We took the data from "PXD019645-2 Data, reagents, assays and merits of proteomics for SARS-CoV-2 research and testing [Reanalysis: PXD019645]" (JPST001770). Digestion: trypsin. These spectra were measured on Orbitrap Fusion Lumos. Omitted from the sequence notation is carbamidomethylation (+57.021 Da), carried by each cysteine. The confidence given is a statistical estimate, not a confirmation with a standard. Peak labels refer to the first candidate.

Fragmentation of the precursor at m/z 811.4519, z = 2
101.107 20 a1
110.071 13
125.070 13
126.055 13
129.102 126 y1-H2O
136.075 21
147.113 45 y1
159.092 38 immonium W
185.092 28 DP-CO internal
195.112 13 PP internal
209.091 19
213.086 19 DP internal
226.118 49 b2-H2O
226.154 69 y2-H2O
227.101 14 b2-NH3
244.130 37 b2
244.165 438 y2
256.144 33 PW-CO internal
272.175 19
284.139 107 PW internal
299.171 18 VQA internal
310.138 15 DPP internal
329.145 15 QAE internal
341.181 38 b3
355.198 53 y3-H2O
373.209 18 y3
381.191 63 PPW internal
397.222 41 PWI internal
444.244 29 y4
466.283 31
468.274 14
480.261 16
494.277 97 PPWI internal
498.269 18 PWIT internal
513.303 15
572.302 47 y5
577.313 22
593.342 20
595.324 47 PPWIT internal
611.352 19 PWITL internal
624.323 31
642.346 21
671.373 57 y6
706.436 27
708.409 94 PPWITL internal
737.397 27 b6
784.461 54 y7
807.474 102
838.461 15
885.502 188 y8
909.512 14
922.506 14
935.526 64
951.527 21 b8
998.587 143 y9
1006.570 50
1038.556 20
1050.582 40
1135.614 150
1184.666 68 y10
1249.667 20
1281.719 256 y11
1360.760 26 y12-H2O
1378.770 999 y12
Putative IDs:
#1 KDPPWITLVQAEPK (0.99)
Mods: none | Formula: C76H120N18O21 | Backbone bonds with an ion: 12 of 13 | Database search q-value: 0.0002